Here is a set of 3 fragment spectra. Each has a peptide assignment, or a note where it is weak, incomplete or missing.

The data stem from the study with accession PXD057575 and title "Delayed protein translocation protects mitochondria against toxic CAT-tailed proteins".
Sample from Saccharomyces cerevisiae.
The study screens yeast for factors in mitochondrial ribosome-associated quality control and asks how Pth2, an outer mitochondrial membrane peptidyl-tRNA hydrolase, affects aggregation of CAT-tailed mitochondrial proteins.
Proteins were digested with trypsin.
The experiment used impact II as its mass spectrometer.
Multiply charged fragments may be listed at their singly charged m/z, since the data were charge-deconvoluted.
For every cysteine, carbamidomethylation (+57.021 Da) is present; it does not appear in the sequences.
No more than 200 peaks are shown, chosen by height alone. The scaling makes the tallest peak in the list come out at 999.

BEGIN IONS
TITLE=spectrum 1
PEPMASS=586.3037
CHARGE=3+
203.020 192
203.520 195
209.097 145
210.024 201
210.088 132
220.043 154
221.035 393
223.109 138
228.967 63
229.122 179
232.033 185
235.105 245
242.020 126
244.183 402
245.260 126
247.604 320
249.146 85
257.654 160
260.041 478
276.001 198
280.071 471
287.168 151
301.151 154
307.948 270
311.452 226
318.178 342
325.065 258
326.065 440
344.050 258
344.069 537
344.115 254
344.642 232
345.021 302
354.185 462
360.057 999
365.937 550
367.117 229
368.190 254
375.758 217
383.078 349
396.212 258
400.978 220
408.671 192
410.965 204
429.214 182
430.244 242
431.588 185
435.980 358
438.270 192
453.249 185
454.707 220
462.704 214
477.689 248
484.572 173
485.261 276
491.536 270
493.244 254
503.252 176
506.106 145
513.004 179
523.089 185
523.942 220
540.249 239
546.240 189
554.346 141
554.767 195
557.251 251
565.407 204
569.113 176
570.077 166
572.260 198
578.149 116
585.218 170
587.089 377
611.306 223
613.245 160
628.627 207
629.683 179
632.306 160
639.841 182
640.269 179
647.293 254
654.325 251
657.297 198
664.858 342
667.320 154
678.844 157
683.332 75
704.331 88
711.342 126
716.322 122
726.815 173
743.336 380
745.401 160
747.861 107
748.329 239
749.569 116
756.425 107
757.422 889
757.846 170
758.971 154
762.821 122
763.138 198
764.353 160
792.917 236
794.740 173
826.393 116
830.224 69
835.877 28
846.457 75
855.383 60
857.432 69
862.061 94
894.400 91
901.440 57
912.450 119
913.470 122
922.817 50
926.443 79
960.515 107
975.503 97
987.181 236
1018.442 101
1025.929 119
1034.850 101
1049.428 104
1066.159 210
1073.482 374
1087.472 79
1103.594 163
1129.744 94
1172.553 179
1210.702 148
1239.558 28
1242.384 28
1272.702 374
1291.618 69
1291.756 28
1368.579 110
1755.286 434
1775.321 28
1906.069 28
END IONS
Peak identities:
mz,ion
287.168,y5++
301.151,b3
429.214,b4
654.325,b6
664.858,y12++
757.422,y7
792.917,y14++
1103.594,y10
Likeliest peptide: TAQQPQQFAPSPSNKK (highly likely)
Elemental formula: C76H121N23O25; Error: -0.6 ppm

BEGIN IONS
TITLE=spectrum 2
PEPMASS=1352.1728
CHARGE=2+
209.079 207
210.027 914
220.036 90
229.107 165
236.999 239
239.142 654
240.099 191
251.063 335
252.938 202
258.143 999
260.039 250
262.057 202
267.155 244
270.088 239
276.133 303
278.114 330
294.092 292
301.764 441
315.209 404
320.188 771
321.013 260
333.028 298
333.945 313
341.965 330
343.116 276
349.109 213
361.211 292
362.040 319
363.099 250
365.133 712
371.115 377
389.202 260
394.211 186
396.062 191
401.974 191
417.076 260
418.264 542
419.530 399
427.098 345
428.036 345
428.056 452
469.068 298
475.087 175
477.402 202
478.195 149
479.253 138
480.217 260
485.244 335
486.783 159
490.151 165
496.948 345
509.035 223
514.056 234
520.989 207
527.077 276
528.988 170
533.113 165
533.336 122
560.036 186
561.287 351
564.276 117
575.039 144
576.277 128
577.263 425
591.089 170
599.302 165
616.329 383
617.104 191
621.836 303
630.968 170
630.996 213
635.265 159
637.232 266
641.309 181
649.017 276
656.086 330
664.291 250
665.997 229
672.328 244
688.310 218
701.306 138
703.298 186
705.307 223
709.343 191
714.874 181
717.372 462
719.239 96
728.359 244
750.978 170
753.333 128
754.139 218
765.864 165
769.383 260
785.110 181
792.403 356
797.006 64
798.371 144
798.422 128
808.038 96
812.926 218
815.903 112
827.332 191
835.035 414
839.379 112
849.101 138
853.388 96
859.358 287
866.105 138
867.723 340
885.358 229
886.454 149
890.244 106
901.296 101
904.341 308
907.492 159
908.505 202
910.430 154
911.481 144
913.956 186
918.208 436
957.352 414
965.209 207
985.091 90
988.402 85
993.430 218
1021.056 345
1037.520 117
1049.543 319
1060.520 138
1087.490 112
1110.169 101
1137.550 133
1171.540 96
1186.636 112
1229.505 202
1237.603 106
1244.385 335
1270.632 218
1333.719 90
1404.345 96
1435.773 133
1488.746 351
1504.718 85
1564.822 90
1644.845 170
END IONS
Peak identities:
mz,ion
361.211,a4
389.202,b4
418.264,y4
599.302,b6-NH3
616.329,b6
728.359,b7-NH3
907.492,y8
1060.520,b10
1270.632,y11
Likeliest peptide: TSSILNESIDPYLSFEFNDISIAK (about even)

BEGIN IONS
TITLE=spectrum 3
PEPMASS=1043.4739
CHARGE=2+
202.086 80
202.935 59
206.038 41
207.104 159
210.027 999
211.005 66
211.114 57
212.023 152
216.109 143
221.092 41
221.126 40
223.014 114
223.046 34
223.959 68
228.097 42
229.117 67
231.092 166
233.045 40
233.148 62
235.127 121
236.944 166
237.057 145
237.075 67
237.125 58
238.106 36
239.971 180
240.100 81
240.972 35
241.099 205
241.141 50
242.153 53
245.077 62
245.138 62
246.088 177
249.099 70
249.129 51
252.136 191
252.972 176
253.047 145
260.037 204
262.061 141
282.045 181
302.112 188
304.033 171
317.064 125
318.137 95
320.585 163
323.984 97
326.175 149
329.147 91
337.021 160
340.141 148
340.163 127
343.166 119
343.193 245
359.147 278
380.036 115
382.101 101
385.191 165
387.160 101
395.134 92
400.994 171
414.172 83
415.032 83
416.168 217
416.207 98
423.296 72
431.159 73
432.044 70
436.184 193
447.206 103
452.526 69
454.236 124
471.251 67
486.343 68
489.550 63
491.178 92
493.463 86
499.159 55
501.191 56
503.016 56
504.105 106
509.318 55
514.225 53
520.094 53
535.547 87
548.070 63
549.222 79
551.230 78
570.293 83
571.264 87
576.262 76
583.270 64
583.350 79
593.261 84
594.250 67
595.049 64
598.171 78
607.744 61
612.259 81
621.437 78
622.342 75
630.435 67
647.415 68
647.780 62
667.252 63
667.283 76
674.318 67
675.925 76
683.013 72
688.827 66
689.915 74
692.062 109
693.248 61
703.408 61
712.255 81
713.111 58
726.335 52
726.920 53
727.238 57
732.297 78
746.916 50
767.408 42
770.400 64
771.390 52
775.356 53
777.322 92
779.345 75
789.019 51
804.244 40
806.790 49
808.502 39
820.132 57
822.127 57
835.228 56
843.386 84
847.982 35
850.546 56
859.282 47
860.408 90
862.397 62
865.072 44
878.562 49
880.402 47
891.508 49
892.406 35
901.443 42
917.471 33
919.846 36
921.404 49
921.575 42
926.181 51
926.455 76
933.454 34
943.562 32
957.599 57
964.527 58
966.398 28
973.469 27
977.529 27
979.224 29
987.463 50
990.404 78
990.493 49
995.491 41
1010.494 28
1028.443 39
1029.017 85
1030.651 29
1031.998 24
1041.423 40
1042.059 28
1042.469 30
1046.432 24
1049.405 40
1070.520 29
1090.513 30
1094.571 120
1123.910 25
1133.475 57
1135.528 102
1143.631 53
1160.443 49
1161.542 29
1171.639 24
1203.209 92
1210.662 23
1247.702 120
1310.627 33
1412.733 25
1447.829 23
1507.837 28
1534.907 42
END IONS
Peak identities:
mz,ion
237.125,y2
593.261,b5
1135.528,b9
1161.542,y11-NH3
Likeliest peptide: TNFETEWNLQTLAADDAF (about even)